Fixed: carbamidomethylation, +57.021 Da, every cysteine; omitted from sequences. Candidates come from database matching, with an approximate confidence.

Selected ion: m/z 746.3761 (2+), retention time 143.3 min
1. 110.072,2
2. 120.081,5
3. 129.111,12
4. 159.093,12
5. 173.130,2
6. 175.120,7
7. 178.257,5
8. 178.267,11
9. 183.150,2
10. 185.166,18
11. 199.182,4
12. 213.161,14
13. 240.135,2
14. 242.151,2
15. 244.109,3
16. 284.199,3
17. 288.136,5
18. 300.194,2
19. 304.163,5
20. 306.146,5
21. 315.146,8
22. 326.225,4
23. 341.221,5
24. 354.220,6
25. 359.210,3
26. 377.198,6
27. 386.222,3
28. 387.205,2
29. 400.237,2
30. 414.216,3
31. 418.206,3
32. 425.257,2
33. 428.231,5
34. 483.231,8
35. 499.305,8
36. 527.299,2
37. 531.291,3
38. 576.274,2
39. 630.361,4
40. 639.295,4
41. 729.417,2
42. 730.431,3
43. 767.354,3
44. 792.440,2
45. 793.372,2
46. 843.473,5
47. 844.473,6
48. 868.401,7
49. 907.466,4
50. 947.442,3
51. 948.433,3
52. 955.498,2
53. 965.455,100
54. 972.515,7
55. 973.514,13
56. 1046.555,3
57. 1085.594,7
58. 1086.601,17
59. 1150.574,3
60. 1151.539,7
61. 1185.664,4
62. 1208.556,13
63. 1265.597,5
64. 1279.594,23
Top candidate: IVAGWPTQFDAMR (confidence 99%)
Modifications: none; Theoretical neutral mass: 1490.7340 Da; Precursor error: +2.4 ppm; Matched intensity: 59%; Bonds covered: 9 of 12; Protein match: Probable UDP-glucose 4-epimerase protein (RHE_PF00088, Q2JZK5); Observed mass: 1490.738 Da; Order not fixed by the main ion series: I1-V2, F9-D10, A11-M12
Matched peaks: 120.081 Imm-F | 159.093 Imm-W | 175.120 y1 | 185.166 a2 | 213.161 b2 | 244.109 internal GW | 284.199 b3 | 315.146 internal AGW | 341.221 b4 | 377.198 y3 | 414.216 internal VAGW | 483.231 y8^2 | 499.305 a5 | 527.299 b5 | 576.274 y9^2 | 639.295 y5 | 767.354 y6 | 868.401 y7 | 947.442 y8-H2O | 948.433 y8-NH3 | 965.455 y8 | 1151.539 y9 | 1208.556 y10 | 1279.594 y11

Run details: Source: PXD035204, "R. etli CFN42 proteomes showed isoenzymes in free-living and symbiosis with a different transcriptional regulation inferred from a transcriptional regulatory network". In terms of species, the sample is from Rhizobium etli CFN 42. The sample: strain: CFN42; material: bacteroids from root nodules; setting: symbiosis with Phaseolus vulgaris; time: 18 days post-inoculation. The digesting enzyme was trypsin. How were the spectra acquired? On LTQ, using HCD.